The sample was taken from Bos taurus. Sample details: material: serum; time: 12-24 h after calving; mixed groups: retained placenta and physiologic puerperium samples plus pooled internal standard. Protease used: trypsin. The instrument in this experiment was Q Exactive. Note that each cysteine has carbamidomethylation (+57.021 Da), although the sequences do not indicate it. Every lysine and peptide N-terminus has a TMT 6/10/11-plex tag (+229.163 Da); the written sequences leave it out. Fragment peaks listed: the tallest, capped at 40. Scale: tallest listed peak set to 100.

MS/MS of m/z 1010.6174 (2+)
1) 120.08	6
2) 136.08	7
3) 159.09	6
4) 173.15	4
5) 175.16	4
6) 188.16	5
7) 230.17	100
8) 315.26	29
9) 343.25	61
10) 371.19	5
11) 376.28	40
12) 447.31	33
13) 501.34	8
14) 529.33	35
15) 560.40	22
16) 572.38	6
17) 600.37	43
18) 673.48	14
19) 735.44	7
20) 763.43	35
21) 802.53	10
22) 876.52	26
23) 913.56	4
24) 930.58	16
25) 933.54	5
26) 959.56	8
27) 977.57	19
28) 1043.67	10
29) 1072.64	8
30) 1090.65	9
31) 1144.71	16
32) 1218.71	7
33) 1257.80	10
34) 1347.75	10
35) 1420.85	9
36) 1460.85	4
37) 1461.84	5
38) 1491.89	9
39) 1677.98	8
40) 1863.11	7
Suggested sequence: LWAYLTIQELLAK
Match confidence: 0.99
Molecular formula: C92[13C]8H160N18[15N]2O23
Precursor mass error: +1.4 ppm
Bonds covered: 12 of 12
Neutral mass: 2019.220 Da
Stretches of unproven order: none
Peak identities: 376.28 (y1 +K) | 447.31 (y2 +A) | 560.40 (y3 +L) | 673.48 (y4 +L) | 802.53 (y5 +E) | 930.58 (y6 +Q) | 1043.67 (y7 +I) | 1144.71 (y8 +T) | 1257.80 (y9 +L) | 1420.85 (y10 +Y) | 1491.89 (y11 +A) | 1677.98 (y12 +W) | 343.25 (b1 +L) | 529.33 (b2 +W) | 600.37 (b3 +A) | 763.43 (b4 +Y) | 876.52 (b5 +L) | 977.57 (b6 +T) | 1090.65 (b7 +I) | 1218.71 (b8 +Q) | 1347.75 (b9 +E) | 913.56 (y6-NH3) | 959.56 (b6-H2O) | 1072.64 (b7-H2O) | 315.26 (a1) | 501.34 (a2) | 572.38 (a3) | 735.44 (a4) | 371.19 (internal-IQE) | 136.08 (Y immonium) | 159.09 (W immonium) | 230.17 (intact tag)